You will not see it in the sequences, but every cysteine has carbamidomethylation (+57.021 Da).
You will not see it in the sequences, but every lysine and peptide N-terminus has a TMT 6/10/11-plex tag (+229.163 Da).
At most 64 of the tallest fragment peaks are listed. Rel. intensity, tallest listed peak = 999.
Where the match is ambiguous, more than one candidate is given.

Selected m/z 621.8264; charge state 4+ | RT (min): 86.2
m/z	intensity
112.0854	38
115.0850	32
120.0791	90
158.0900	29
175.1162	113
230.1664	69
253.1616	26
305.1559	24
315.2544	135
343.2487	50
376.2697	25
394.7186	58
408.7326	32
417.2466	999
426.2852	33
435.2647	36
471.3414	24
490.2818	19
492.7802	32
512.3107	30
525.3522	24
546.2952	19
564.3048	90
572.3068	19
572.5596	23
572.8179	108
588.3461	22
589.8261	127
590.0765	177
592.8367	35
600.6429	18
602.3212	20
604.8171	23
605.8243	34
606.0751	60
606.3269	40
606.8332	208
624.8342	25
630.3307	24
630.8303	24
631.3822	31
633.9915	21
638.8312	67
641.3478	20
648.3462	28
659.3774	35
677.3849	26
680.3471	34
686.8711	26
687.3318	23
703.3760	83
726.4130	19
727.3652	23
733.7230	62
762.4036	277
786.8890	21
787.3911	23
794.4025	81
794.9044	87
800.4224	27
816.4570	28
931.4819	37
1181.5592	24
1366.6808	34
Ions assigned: 175.1162 (y1 +R) | 435.2647 (y3 +IF) | 564.3048 (y4 +E) | 417.2466 (y6++ +IR) | 604.8171 (y9++ +M(ox)LD) | 343.2487 (b1 +I) | 490.2818 (b2 +M(ox)) | 638.8312 (b9++) | 158.0900 (y1-NH3) | 305.1559 (y2-NH3) | 546.2952 (y4-H2O) | 703.3760 (y5-NH3) | 816.4570 (y6-NH3) | 408.7326 (y6-NH3++) | 931.4819 (y7-NH3) | 572.8179 (y9-CH4SO++) | 426.2852 (b2-CH4SO) | 525.3522 (b3-CH4SO) | 315.2544 (a1) | 605.8243 (prec-CH4SO++++) | 512.3107 (internal IREI) | 112.0854 (immonium R-NH3) | 120.0791 (immonium F) | 230.1664 (cleaved tag) | 606.0751 (prec-CH4SO++++ M+1) | 606.3269 (prec-CH4SO++++ M+2)
First choice: IM(ox)VSRSELDM(ox)LDIREIFR
Posterior probability: 90%
Close rivals: none
Modifications: oxidation on M2 and oxidation on M10; Calculated monoisotopic mass: 2483.3079 Da; Neutral mass: 2483.276 Da; Stretches of unproven order: V3-D9, M10-D12, I13-R14, I16-F17

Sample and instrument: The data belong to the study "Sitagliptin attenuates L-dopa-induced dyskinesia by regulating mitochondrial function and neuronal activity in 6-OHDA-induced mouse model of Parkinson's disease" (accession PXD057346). Taxon: Mus musculus. Sample conditions: run type: fraction series; material: striatum; mixed conditions: vehicle + L-dopa and sitagliptin + L-dopa; fraction: fraction 11. The digest was prepared with trypsin. Mass spectrometer: Orbitrap Exploris 240. Fragmentation method: HCD.